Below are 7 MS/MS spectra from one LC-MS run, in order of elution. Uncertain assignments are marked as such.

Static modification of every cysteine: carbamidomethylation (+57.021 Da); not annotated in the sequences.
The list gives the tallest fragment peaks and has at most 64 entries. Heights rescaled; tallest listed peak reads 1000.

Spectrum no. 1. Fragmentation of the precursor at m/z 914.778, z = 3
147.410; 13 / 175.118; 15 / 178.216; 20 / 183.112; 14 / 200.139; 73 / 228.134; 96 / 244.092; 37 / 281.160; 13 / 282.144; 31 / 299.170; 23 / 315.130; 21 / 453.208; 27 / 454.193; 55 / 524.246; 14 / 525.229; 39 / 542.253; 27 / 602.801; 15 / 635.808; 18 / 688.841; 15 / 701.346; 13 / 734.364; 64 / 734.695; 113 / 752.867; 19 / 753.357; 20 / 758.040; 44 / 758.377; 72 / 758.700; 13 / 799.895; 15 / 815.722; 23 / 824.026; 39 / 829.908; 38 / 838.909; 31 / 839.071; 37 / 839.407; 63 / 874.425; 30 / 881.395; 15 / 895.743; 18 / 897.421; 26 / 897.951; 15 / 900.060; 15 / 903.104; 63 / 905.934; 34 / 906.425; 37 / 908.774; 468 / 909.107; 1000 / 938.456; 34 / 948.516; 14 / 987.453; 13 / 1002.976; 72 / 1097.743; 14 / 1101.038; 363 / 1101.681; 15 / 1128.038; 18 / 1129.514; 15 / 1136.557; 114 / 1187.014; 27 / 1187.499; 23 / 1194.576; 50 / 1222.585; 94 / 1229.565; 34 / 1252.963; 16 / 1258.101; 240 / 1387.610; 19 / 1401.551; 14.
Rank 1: QVAGDAPVEQATAETASPVHREEHGR
Probability correct: 0.90
Next best: none in contention
Mods: none; Molecular formula: C113H180N38O42; Order taken from the database: Q1-V2, G4-D5, P7-V8, T12-A13, E14-G25
Interpreted peaks: 175.118 is y1; 200.139 is a2; 228.134 is b2; 244.092 is int. AGD; 281.160 is b3-18; 282.144 is b3-17; 299.170 is b3; 315.130 is int. AGDA; 453.208 is b5-18; 454.193 is b5-17; 524.246 is b6-18; 525.229 is b6-17; 542.253 is b6; 752.867 is y13^2+; 829.908 is y15-18^2+; 838.909 is y15^2+; 839.071 is y24^3+; 839.407 is y24^3+ 13C; 874.425 is y16^2+; 908.774 is prec-18^3+; 909.107 is prec-17^3+; 938.456 is y17^2+; 1002.976 is y18^2+; 1101.038 is y20^2+; 1128.038 is y21-17^2+; 1136.557 is y21^2+; 1222.585 is y23^2+; 1258.101 is y24^2+

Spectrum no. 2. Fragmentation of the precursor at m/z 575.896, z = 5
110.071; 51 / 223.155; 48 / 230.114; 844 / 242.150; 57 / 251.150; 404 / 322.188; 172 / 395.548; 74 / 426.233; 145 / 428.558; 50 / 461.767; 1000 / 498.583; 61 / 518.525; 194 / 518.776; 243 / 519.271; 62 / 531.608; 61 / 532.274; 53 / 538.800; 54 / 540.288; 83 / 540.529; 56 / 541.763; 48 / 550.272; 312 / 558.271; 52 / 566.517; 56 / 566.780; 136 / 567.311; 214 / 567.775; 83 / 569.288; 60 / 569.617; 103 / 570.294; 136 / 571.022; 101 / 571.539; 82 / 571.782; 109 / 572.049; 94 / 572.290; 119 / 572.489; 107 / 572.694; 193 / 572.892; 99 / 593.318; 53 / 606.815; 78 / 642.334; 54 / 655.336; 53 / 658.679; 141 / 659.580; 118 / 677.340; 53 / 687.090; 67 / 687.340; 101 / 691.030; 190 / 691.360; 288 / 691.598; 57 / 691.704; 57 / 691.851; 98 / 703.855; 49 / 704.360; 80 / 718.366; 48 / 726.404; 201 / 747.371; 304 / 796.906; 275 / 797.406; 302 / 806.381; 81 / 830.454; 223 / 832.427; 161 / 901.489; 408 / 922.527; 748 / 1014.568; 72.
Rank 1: IQESSPTKNNIAVSSDHHVISQLQDK
Probability correct: 0.90
Next best: none in contention
Mods: none; Molecular formula: C121H199N37O44; Order taken from the database: I1-Q2, E3-N10, S15-K26
Interpreted peaks: 110.071 is Imm-H; 242.150 is b2; 498.583 is y13^3+; 531.608 is y14^3+; 541.763 is b10-17^2+; 550.272 is b10^2+; 572.290 is prec-18^5+; 572.489 is prec-17^5+; 572.694 is prec-17^5+ 13C; 572.892 is prec-17^5+ 13C2; 606.815 is b11^2+; 642.334 is b12^2+; 703.855 is y12^2+; 704.360 is y12^2+ 13C; 747.371 is y13^2+; 796.906 is y14^2+; 797.406 is y14^2+ 13C; 832.427 is y15^2+

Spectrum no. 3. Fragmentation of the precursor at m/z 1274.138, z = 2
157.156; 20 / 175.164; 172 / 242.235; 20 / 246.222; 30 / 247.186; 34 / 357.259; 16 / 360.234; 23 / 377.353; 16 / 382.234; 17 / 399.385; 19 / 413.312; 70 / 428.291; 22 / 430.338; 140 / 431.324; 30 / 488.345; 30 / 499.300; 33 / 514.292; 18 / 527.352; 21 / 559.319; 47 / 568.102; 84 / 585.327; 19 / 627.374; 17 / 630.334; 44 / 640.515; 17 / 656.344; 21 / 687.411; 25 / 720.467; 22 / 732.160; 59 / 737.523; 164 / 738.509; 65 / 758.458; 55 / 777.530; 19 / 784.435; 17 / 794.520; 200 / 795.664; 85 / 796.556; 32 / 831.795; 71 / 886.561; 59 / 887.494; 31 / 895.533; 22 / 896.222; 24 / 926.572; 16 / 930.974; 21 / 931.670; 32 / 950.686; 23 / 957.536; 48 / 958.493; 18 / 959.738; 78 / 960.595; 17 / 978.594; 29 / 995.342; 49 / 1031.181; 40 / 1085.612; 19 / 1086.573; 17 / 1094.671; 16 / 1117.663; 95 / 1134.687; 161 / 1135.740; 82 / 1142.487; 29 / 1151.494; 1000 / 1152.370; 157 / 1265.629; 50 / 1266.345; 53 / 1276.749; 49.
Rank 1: MDLQAAGAQAQGAAEPSRGPPLPSAR
Probability correct: 0.60
Next best: other 0.40
Interpreted peaks: 930.974 is y19^2+; 1265.629 is prec-17^2+

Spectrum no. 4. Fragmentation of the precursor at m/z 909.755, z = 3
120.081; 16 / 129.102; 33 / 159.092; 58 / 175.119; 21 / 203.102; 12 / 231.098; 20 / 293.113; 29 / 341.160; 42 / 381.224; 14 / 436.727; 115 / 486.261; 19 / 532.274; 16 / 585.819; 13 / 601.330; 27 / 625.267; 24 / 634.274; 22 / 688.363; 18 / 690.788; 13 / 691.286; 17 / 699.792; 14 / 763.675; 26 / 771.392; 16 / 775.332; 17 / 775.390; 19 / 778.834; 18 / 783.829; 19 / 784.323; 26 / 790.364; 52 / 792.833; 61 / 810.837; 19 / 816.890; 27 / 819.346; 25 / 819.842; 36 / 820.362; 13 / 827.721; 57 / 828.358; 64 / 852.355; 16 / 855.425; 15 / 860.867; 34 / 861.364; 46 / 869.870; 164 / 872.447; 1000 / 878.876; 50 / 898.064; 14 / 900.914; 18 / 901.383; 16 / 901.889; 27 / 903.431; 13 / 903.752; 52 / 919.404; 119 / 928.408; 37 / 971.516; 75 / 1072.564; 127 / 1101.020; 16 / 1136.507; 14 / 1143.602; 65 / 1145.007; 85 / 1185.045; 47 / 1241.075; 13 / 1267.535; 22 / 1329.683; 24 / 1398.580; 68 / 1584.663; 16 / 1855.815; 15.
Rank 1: KTSSQSNSSSEGSMWATVPSSPTLDR
Probability correct: 0.90
Next best: none in contention
Mods: none; Molecular formula: C111H179N33O45S; Order taken from the database: K1-Q5, S6-S13, P22-D25
Interpreted peaks: 175.119 is y1; 436.727 is y8^2+; 486.261 is y9^2+; 532.274 is b5; 601.330 is y5; 625.267 is b13-18^2+; 634.274 is b13^2+; 688.363 is y6; 690.788 is b14-18^2+; 691.286 is b14-17^2+; 699.792 is b14^2+; 775.390 is y7; 783.829 is b15-18^2+; 784.323 is b15-17^2+; 792.833 is b15^2+; 819.346 is b16-18^2+; 819.842 is b16-17^2+; 828.358 is b16^2+; 855.425 is y8-17; 869.870 is b17-18^2+; 872.447 is y8; 878.876 is b17^2+; 903.752 is prec-18^3+; 919.404 is b18-18^2+; 928.408 is b18^2+; 971.516 is y9; 1072.564 is y10; 1143.602 is y11; 1267.535 is b13; 1329.683 is y12; 1398.580 is b14; 1584.663 is b15; 1855.815 is b18

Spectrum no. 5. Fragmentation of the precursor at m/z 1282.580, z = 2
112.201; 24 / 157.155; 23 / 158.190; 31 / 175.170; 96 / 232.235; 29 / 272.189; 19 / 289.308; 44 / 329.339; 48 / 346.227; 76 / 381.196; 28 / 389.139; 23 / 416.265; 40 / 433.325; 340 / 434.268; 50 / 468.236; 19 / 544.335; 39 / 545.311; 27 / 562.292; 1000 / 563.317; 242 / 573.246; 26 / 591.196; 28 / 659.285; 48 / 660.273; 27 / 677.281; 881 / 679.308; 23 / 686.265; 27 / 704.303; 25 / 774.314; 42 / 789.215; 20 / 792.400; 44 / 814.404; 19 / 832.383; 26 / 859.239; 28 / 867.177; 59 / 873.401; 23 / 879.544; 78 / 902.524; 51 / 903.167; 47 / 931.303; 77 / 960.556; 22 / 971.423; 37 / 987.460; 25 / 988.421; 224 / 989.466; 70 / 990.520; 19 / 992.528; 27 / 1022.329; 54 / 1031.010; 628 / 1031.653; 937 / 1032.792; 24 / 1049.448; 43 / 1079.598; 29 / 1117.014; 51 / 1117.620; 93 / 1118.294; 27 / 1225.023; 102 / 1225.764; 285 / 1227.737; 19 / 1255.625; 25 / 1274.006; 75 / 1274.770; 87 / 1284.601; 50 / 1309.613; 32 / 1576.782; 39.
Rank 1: DSEGDSLGARPGLPYGLSDDESGGGR
Probability correct: 0.60
Next best: other 0.40
Interpreted peaks: 591.196 is b6; 659.285 is y7-18; 677.281 is y7; 686.265 is b7-18; 774.314 is y8-18; 971.423 is b10-17; 988.421 is b10; 1031.010 is y21^2+; 1049.448 is y11; 1117.014 is y23^2+

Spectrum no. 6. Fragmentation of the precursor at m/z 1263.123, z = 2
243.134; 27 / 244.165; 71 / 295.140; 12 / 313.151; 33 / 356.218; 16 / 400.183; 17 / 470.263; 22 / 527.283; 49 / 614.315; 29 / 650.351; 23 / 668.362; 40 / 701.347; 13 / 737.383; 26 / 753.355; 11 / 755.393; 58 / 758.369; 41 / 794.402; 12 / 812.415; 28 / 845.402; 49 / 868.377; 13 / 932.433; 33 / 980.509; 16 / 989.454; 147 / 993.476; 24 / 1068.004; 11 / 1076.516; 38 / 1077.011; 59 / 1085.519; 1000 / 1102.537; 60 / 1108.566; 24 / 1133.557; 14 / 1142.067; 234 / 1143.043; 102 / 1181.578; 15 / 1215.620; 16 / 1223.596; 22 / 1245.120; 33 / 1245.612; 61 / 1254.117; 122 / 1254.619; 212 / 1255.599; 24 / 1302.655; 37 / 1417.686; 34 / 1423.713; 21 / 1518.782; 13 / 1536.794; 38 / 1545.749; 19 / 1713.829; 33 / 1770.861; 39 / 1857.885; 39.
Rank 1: EILPSQSGPAQDSLLGSSGSSGPEPK
Probability correct: 0.99
Next best: none in contention
Mods: none; Molecular formula: C106H173N29O42; Order taken from the database: E1-I2, P4-S5, P9-A10, P23-E24, P25-K26
Interpreted peaks: 243.134 is b2; 244.165 is y2; 295.140 is int. PSQ-18; 313.151 is int. PSQ; 356.218 is b3; 400.183 is int. PSQS; 470.263 is y4; 527.283 is y5; 614.315 is y6; 650.351 is b6-18; 668.362 is b6; 701.347 is y7; 737.383 is b7-18; 755.393 is b7; 758.369 is y8; 794.402 is b8-18; 812.415 is b8; 845.402 is y9; 932.433 is y10; 980.509 is b10; 989.454 is y11; 993.476 is y21^2+; 1076.516 is y23-18^2+; 1077.011 is y23-17^2+; 1085.519 is y23^2+; 1102.537 is y12; 1108.566 is b11; 1133.557 is y24-17^2+; 1142.067 is y24^2+; 1215.620 is y13; 1223.596 is b12; 1254.117 is prec-18^2+; 1254.619 is prec-17^2+; 1302.655 is y14; 1417.686 is y15; 1423.713 is b14; 1518.782 is b15-18; 1536.794 is b15; 1545.749 is y16; 1713.829 is y18; 1770.861 is y19; 1857.885 is y20

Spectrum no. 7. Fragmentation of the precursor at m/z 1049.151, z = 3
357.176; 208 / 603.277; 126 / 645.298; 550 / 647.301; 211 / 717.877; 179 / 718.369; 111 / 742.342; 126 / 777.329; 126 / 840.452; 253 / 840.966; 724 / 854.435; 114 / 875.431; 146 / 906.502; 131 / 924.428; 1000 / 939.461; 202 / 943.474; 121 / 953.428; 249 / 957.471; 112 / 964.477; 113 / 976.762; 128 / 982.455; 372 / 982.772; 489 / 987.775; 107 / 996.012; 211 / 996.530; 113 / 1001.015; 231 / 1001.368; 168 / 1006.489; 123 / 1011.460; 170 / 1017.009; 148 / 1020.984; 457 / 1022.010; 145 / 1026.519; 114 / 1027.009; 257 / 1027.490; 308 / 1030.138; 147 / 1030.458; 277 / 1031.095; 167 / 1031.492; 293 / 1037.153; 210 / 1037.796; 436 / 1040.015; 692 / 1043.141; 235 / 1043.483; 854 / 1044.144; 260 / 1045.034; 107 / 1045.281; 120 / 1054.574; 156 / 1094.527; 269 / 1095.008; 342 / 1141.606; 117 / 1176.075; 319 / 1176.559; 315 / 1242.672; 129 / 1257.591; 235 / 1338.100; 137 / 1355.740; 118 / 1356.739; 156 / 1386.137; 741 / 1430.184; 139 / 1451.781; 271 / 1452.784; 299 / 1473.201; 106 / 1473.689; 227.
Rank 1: LSSSPCYYFYQAEDGQHMFLHPVNVR
Probability correct: 0.90
Next best: none in contention
Mods: only the fixed ones; Molecular formula: C142H201N37O41S2; Order taken from the database: P5-C6, A12-D14, G15-R26
Interpreted peaks: 357.176 is b4-18; 717.877 is y12^2+; 777.329 is b7-18; 875.431 is y15^2+; 939.461 is y16^2+; 1011.460 is y25^3+; 1020.984 is y17^2+; 1043.141 is prec-18^3+; 1043.483 is prec-17^3+; 1094.527 is y18^2+; 1257.591 is y20^2+; 1386.137 is y22^2+

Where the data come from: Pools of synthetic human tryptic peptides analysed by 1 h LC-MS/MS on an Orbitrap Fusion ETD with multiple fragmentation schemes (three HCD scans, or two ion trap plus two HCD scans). The sample: run type: standard. Ion dissociation was performed by HCD. Sample: chemically synthesised peptides.